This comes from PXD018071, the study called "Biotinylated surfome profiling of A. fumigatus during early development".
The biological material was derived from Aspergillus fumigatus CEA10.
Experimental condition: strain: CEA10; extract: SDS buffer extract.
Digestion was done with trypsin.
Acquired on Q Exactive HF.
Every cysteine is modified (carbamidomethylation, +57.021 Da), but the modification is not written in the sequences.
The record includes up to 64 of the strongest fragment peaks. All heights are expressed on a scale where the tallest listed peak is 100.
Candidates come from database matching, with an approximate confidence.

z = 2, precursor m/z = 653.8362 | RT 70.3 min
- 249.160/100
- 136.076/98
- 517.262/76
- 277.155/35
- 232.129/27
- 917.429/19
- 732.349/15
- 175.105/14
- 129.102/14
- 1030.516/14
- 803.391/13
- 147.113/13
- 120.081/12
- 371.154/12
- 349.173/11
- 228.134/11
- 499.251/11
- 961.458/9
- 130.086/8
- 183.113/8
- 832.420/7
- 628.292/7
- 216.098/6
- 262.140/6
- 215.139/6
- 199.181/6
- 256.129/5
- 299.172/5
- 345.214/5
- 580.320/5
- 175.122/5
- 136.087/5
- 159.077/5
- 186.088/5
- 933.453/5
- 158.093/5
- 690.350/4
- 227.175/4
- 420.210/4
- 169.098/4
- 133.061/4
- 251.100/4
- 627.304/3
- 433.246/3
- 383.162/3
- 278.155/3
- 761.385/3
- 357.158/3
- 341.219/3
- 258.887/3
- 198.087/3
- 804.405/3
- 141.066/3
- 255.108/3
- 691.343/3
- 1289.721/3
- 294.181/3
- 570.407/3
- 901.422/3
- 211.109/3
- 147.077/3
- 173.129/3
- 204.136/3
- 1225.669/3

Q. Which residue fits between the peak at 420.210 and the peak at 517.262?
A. Observed 97.052, residue mass 97.053, matched to proline (P).

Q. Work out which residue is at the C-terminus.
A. Lysine, symbol K.

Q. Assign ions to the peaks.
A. 147.11 y1, 262.14 y2, 349.17 y3, 420.21 y4, 517.26 y5, 732.35 y7, 803.39 y8, 917.43 y9, 1030.52 y10, 277.16 b2, 129.10 y1-H2O, 130.09 y1-NH3, 499.25 y5-H2O, 627.30 y6-H2O, 628.29 y6-NH3, 249.16 a2, 141.07 AS-H2O internal, 158.09 NA-CO internal, 159.08 AS internal, 169.10 PA internal, 186.09 NA internal, 198.09 SQ-H2O internal, 199.18 II-CO internal, 216.10 SQ internal, 227.18 II internal, 228.13 IN internal, 256.13 PAS internal, 299.17 INA internal, 341.22 IIN internal, 371.15 PASD internal, 136.08 imm. Y

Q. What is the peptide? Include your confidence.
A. YIINASQPASDK, 99%

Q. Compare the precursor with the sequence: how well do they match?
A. Expected m/z 653.8355; deviation +1.0 ppm.

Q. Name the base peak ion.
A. That's a2 at m/z 249.160, in other words the first 2 residues (YI), charge 1+, minus CO.

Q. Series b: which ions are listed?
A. b2.